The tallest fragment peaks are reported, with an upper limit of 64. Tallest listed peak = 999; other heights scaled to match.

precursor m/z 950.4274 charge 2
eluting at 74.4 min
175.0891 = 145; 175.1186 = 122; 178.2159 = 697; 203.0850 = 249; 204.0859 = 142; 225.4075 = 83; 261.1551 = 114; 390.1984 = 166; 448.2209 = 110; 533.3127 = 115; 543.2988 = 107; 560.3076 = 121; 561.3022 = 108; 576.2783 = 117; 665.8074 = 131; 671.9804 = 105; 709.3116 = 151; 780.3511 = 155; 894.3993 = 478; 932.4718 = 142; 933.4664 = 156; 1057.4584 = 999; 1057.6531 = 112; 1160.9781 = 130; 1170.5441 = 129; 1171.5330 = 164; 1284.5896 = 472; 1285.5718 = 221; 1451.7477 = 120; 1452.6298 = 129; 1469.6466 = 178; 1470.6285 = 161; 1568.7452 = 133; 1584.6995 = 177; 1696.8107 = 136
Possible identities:
* MALDGQNIYNAC(cam)C(cam)TLR: firm
Molecular formula: C77H126N24O26S3 | Theoretical neutral mass: 1898.8437 Da | Matched intensity: 49% | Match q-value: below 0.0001 | Protein: Polypyrimidine tract-binding protein 3 (PTBP3, O95758) | Measured neutral mass: 1898.840 Da | Order not shown by the fragments: M1-A2, G5-Q6, C12-L15
Matched peaks: 175.0891 [a2]; 175.1186 [y1]; 203.0850 [b2]; 709.3116 [y5]; 780.3511 [y6]; 894.3993 [y7]; 1057.4584 [y8]; 1170.5441 [y9]; 1284.5896 [y10]; 1452.6298 [y12-NH3]; 1469.6466 [y12]; 1584.6995 [y13]

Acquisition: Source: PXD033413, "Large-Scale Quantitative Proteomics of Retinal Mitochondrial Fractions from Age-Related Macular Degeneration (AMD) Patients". Species sampled: Homo sapiens. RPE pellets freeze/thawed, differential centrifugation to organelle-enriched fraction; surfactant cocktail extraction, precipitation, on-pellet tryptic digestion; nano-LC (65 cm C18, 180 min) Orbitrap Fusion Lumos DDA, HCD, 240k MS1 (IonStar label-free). Experimental condition: material: retinal pigment epithelium, organelle-enriched fraction; clinical group: early AMD (Minnesota Grading System stage 2). Enzymatic digestion was performed using trypsin. The instrument in this experiment was Orbitrap Fusion Lumos.